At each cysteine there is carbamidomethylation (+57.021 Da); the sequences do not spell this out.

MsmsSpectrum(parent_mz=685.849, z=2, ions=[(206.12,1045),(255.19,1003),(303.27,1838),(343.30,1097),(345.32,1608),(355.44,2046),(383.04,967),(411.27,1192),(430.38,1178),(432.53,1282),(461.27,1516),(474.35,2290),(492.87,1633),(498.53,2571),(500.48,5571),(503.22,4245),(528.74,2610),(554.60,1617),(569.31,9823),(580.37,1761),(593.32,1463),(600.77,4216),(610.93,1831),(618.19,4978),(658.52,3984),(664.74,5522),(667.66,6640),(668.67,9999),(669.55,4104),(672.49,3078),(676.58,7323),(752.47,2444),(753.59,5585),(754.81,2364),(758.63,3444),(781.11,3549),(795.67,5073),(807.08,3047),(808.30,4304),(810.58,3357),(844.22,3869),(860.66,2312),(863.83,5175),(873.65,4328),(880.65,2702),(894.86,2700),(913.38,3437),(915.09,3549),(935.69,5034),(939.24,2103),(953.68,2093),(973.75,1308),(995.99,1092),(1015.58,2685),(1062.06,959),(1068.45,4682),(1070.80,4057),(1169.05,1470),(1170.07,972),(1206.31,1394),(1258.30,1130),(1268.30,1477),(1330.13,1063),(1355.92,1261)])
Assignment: [+26.0157]-ASLEAAIADAEQR [0.85] or something else [0.15]
Modifications: an acetaldehyde adduct on the N-terminus | Intensity explained: 24% | Backbone bonds with an ion: 7 of 12 | Measured neutral mass: 1369.683 Da | Order not fixed by the main ion series: A1-A5, Q12-R13
Peak assignments: 303.27: y2 +QR | 503.22: y4 +AE | 618.19: y5 +D | 345.32: y6++ +A | 873.65: y8 +AI | 569.31: b6 | 753.59: b8 +IA | 939.24: b10 +DA | 1068.45: b11 +E | 676.58: prec-H2O++

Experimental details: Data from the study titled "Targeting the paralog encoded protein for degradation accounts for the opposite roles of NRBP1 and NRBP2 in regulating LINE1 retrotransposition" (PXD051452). Species: Homo sapiens. Sample conditions: strain: MCF-7; material: cells; extract: immunoprecipitate, in-gel trypsin digest. Proteolysis was carried out with trypsin. Fragment tolerance: 0.5 m/z.